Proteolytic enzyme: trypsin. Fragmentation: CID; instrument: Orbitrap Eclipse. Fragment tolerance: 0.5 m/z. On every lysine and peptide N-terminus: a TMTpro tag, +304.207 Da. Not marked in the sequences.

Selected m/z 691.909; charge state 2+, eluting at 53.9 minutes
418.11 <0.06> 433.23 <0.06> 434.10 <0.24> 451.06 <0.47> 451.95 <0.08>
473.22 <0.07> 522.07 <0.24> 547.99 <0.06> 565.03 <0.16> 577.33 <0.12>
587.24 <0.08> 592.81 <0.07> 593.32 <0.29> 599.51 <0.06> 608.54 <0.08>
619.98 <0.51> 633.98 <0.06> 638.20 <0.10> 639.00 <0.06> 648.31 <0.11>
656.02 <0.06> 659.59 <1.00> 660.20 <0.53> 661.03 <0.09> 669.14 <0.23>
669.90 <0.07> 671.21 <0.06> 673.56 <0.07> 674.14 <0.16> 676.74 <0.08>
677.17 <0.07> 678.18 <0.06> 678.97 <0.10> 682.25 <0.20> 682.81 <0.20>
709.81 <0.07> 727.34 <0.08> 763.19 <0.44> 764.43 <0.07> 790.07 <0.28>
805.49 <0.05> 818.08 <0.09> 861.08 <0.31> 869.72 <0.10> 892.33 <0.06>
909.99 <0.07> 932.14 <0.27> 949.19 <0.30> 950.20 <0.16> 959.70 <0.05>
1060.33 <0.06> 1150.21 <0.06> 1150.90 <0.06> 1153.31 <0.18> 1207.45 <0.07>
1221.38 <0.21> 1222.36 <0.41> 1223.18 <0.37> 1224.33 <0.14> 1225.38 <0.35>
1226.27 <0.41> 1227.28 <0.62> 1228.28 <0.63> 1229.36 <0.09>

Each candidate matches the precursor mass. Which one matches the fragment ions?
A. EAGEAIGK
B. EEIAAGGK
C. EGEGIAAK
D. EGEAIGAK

Answer: C

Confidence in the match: firm
Ion assignments:
- b1 or y1-NH3, 434.10
- y1, 451.06
- y1 isotope, 451.95
- y2, 522.07
- y3, 593.32
- b3, 619.98
- b4, 677.17
- p-H2O 2+, 682.81
- y5, 763.19
- b5, 790.07
- b6, 861.08
- y6, 892.33
- b7, 932.14
- y7, 949.19
- y7 isotope, 950.20